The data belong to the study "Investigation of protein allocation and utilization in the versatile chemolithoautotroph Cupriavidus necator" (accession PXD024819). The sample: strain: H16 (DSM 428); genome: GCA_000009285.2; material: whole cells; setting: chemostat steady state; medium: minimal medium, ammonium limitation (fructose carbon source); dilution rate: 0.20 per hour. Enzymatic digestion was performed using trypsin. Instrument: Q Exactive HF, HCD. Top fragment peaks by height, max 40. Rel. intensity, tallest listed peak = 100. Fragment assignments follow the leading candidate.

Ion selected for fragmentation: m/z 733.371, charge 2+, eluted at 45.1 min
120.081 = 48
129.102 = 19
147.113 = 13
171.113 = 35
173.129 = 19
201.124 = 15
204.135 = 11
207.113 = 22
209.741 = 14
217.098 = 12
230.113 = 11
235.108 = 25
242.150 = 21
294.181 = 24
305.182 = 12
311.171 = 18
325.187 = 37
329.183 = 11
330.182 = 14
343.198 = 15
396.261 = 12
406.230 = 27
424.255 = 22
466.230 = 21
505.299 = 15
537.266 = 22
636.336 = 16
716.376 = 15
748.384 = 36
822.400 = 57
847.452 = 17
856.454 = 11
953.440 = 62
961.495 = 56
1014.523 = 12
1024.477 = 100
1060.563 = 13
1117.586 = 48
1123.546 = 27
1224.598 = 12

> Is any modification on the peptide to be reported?
Modifications to report: none.

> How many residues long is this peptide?
It contains 15 residues.

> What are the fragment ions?
120.081 -> imm(F), 129.102 -> y1-H2O, 147.113 -> y1, 171.113 -> b2, 173.129 -> TV-CO internal, 201.124 -> TV internal, 230.113 -> GAT internal, 242.150 -> b3, 294.181 -> y2, 325.187 -> b4-H2O, 329.183 -> GATV internal, 343.198 -> b4, 424.255 -> b5-H2O, 466.230 -> y4, 537.266 -> y5, 636.336 -> y6, 822.400 -> y8, 953.440 -> y9, 1024.477 -> y10, 1123.546 -> y11, 1224.598 -> y12

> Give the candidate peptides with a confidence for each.
LGATVAMGEVAGDFK, confident, 99%
Probably co-isolated: FSLGVNVNEVTTGK/2 at m/z 732.89, with 204.135 -> y2, 235.108 -> b2, 305.182 -> y3, 406.230 -> y4, 505.299 -> y5, 748.384 -> y7, 847.452 -> y8, 961.495 -> y9, 1060.563 -> y10, 1117.586 -> y11